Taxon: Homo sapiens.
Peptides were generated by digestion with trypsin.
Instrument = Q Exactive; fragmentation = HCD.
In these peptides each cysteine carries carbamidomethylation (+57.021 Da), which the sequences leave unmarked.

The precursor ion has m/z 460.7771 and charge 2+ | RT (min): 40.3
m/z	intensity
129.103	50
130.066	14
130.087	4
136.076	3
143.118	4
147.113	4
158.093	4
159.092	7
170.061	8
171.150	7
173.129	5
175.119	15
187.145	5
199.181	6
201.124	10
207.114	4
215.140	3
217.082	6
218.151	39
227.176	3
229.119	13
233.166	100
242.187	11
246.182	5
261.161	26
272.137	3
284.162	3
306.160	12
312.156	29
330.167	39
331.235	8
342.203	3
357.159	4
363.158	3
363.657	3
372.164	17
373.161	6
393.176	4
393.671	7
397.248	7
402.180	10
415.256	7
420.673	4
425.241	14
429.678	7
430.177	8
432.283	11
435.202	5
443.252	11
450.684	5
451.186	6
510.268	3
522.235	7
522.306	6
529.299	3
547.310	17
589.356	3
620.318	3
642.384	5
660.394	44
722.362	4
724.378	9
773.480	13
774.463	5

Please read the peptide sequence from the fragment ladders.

In neutral form, the 2+ precursor at m/z 460.7771 has a mass of 919.540 Da.

Start at 19.018 (water plus a proton) and follow the y series from the C-terminus:
y2 218.151: +199.133 = a gap (could be A + K, in either order)
y3 331.235: +113.084 = L/I
y4 432.283: +101.048 = T
y5 547.310: +115.027 = D
y6 660.394: +113.084 = L/I
y7 773.480: +113.086 = L/I
The whole peptide (MH+) lies 147.07 above the last y ion, matching F

What the steps support is FLLDTL<gap 199.133>; they leave the rest open. I and L are not distinguished.

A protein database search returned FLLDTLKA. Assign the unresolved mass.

199.133 Da is KA, whose residues add up to 199.132.
The peptide's calculated mass is 919.538 Da.

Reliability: near certain, 99%
Explained peaks:
y2-NH3+ 201.124
y2+ 218.151
a2+ 233.166
b2+ 261.161
LDT-H2O internal 312.156
LDT internal 330.167
y3+ 331.235
LLD internal 342.203
y4-NH3+ 415.256
y4+ 432.283
LLDT internal 443.252
y5-H2O+ 529.299
y5+ 547.310
y6-H2O+ 642.384
y6+ 660.394
y7+ 773.480